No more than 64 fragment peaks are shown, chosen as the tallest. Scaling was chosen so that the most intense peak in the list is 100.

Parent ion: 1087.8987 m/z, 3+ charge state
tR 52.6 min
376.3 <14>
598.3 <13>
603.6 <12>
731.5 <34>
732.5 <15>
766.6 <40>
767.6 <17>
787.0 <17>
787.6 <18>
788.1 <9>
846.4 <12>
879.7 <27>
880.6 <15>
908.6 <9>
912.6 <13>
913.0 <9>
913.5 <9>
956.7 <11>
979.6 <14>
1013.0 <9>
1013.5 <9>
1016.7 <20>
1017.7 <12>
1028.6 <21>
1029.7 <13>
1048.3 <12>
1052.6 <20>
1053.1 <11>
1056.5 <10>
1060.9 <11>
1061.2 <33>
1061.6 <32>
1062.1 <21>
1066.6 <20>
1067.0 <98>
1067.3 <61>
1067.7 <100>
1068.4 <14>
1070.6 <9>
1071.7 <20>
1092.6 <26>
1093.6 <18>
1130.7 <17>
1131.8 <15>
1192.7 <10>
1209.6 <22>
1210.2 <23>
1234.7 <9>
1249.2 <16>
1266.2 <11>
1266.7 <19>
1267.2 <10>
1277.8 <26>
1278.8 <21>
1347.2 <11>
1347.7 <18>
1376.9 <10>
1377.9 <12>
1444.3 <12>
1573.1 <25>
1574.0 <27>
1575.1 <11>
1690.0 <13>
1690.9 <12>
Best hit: (tmt)-ESGLN(deam)M(ox)TLPEENQPVVFNHIYNIK(tmt) [strong]
Molecular formula: C140[13C]8H231N33[15N]2O45S; Precursor mass error: -1.5 ppm; Matched intensity: 45%; Cleavages seen: 12 of 23; Species: Mus musculus; Measured neutral mass: 3260.674 Da; Order not shown by the fragments: E1-N5, M6-T7, P9-Q13, P14-V15, N22-I23
Labelled peaks: 1067.0 b17++; 766.6 y4; 731.5 b5; 879.7 y5; 1574.0 y11 iso1; 1277.8 y8; 1092.6 b8; 1573.1 y11; 1278.8 y8 iso1; 1016.7 y6; 1093.6 b8 iso1; 787.0 y11++; 1130.7 y7; 767.6 y4 iso1; 880.6 y5 iso1; 732.5 b5 iso1; 1131.8 y7 iso1; 979.6 b7; 376.3 y1; 598.3 b4-H2O; 1690.0 b13; 1690.9 b13 iso1; 1017.7 y6 iso1; 603.6 y3; 1266.2 y19++; 1376.9 y9

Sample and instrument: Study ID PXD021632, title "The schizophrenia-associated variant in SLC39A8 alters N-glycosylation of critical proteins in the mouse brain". Taxonomy: Mus musculus. Recorded for this sample: material: cerebral cortex; time: adult; extract: N-glycopeptides (HILIC and multi-lectin enrichment, PNGase F deglycosylated); fraction: 9. Digestion was done with trypsin. Instrument: Orbitrap Fusion Lumos; fragmentation: CID. The fragment scans are low resolution (about ±0.5 m/z).